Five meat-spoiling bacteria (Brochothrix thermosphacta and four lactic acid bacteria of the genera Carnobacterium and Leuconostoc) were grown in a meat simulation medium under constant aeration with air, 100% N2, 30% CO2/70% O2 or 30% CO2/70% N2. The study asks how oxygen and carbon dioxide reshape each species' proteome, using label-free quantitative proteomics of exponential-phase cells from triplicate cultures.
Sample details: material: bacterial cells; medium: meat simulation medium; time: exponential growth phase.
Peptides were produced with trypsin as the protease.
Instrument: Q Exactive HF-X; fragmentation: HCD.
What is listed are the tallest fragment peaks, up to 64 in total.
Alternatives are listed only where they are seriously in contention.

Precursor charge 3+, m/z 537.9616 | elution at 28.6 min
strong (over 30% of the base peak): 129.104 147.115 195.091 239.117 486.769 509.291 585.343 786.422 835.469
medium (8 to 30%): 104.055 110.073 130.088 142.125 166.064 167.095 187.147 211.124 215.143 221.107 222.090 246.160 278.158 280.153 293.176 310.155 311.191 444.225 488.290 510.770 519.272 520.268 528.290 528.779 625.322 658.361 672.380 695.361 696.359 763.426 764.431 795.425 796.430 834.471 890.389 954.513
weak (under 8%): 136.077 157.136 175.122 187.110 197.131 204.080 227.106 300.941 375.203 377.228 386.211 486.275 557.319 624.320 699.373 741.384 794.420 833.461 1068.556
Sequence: LTSNKNPANSPIEAR
Chance of being right: 99%
Calculated mass: 1610.8376 Da | Error: +15.7 ppm | Explained intensity: 22% | Cleavages seen: 10 of 14 | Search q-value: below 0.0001 | Species: Carnobacterium divergens
Peak annotations:
* 175.122 = y1+
* 246.160 = y2+
* 375.203 = y3+
* 488.290 = y4+
* 585.343 = y5+
* 293.176 = y5++
* 672.380 = y6+
* 786.422 = y7+
* 954.513 = y9+
* 1068.556 = y10+
* 699.373 = y13++
* 215.143 = b2+
* 658.361 = b6+
* 741.384 = y14-NH3++
* 197.131 = b2-H2O+
* 187.147 = a2+
* 444.225 = internal SNKN